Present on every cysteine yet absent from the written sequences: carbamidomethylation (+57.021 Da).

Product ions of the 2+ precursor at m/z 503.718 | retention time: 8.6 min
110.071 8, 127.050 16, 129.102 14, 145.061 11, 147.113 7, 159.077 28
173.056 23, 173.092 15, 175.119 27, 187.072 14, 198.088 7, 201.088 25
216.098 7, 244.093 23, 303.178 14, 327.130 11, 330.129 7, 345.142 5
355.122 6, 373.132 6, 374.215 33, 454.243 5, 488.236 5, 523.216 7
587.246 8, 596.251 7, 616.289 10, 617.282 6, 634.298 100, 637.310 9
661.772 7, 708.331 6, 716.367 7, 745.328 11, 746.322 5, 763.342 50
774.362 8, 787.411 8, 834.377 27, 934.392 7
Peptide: GDAEEMAQR
Estimated confidence: 99%
PTMs: none | Molecular formula: C38H63N13O17S | Theoretical neutral mass: 1005.4186 Da | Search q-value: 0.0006 | From protein: Band 4.1-like protein 2 (Epb41l2, O70318) | Residues: 126-134 | Neutral mass: 1005.421 Da | Residues whose order the peaks leave open: G1-D2, E5-M6
Assignments:
110.071 8 unknown, 127.050 16 unknown, 129.102 14 unknown, 145.061 11 a2, 147.113 7 unknown, 159.077 28 internal DA-CO
173.056 23 b2, 173.092 15 internal AE-CO, 175.119 27 y1, 187.072 14 internal DA, 198.088 7 unknown, 201.088 25 internal AE
216.098 7 a3, 244.093 23 b3, 303.178 14 y2, 327.130 11 unknown, 330.129 7 internal AEE, 345.142 5 a4
355.122 6 b4-H2O, 373.132 6 b4, 374.215 33 y3, 454.243 5 unknown, 488.236 5 unknown, 523.216 7 unknown
587.246 8 unknown, 596.251 7 unknown, 616.289 10 y5-H2O, 617.282 6 unknown, 634.298 100 y5, 637.310 9 unknown
661.772 7 unknown, 708.331 6 unknown, 716.367 7 unknown, 745.328 11 y6-H2O, 746.322 5 y6-NH3, 763.342 50 y6
774.362 8 unknown, 787.411 8 unknown, 834.377 27 y7, 934.392 7 unknown

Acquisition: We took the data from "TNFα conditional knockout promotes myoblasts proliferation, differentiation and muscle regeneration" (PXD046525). Derived from Mus musculus. Sample details: material: primary myoblasts; genotype: floxed control (Tnf flox); time: 2 days differentiation; extract: nuclear protein fraction. The proteins had been digested by trypsin. Which instrument and fragmentation? Orbitrap Exploris 480 and HCD.